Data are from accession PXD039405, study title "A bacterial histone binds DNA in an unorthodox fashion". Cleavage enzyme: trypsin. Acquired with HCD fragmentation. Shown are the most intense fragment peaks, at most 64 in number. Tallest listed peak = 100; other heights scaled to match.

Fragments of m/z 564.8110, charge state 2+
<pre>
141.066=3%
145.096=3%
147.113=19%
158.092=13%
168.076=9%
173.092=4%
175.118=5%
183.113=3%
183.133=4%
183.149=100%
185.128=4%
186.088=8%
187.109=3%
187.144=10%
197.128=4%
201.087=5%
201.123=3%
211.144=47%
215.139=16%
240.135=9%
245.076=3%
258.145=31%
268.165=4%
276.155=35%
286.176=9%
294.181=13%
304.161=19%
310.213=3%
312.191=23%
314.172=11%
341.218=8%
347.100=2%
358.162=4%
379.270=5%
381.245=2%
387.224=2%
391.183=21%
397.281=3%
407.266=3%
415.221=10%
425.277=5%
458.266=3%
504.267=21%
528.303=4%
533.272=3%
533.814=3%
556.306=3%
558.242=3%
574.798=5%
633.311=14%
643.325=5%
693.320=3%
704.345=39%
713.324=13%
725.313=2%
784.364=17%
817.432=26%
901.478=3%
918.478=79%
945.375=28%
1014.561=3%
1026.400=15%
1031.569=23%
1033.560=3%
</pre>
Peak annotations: y1 +K = 147.11, y2 +E = 276.16, y3 +D = 391.18, y4 +L = 504.27, y5 +E = 633.31, y6 +A = 704.35, y7 +L = 817.43, y8 +T = 918.48, y9 +L = 1031.57, b2 +PL = 211.14, b3 +T = 312.19, b4 +L = 425.28, y2-H2O = 258.15, b3-H2O = 294.18, b4-H2O = 407.27, a2 = 183.15, a4 = 397.28, int. AE-CO = 173.09, int. LA = 185.13, int. LT-CO = 187.14, int. LT-H2O = 197.13, int. AE = 201.09, int. LT = 215.14, int. DE = 245.08, int. TLA-H2O = 268.17, int. TLA = 286.18, int. LAE = 314.17, int. ELD = 358.16, int. TLAE = 415.22
Ranking:
- PLTLAELDEK - 0.99
PTMs: none
Formula: C50H85N11O18
Calculated mass: 1127.6074 Da
Error: +0.0 ppm
Explained intensity: 73%
Backbone bonds with an ion: 9 of 9
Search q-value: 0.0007
Species: Bdellovibrio bacteriovorus
Measured neutral mass: 1127.607 Da
Stretches of unproven order: none